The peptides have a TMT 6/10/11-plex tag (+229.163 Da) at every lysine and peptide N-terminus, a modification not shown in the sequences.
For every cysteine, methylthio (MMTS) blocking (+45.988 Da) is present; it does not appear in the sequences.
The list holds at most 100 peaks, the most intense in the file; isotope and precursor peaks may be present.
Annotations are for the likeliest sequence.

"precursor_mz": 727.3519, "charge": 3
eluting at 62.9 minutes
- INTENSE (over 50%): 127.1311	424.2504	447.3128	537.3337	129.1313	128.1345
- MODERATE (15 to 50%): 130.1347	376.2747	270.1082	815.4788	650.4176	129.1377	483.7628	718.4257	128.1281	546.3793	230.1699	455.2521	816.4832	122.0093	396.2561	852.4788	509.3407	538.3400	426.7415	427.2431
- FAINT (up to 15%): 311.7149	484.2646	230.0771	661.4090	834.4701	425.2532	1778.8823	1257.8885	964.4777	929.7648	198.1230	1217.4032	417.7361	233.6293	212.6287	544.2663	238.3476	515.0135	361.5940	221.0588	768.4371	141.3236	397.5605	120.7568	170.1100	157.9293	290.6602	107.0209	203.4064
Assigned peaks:
376.2747,y1
447.3128,y2
546.3793,y3
661.4090,y4
718.4257,y5
815.4788,y6
964.4777,y7
424.2504,b2
212.6287,b2²⁺
537.3337,b3
650.4176,b4
852.4788,b6
426.7415,b6²⁺
455.2521,b7²⁺
483.7628,b8²⁺
834.4701,b6-H2O
417.7361,b6-H2O²⁺
396.2561,a2
509.3407,a3
230.0771,int. DGG
270.1082,int. PGD
230.1699,whole tag
127.1311,reporter
128.1281,reporter
128.1345,reporter
129.1313,reporter
129.1377,reporter
130.1347,reporter
425.2532,b2 iso1
427.2431,b6²⁺ iso1
484.2646,b8²⁺ iso1
538.3400,b3 iso1
816.4832,y6 iso1
Hits:
* GHIISDGGCTCPGDVAK [0.99]
PTMs: only the fixed ones | Calculated monoisotopic mass: 2179.0300 Da | Error: +1.8 ppm | Matched intensity: 82% | Bonds covered: 13 of 16 | Protein: GMP reductase (GMPR, G1TEA5) | Protein positions: 214-230

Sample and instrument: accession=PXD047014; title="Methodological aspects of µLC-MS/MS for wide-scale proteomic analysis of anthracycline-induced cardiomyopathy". Source species: Oryctolagus cuniculus. Recorded for this sample: strain: New Zealand White; material: left ventricular myocardium; tmt channels: daunorubicin-treated and saline control, 3 animals each. The protein sample was treated with trypsin for digestion. How were the spectra acquired? On Q Exactive, using HCD.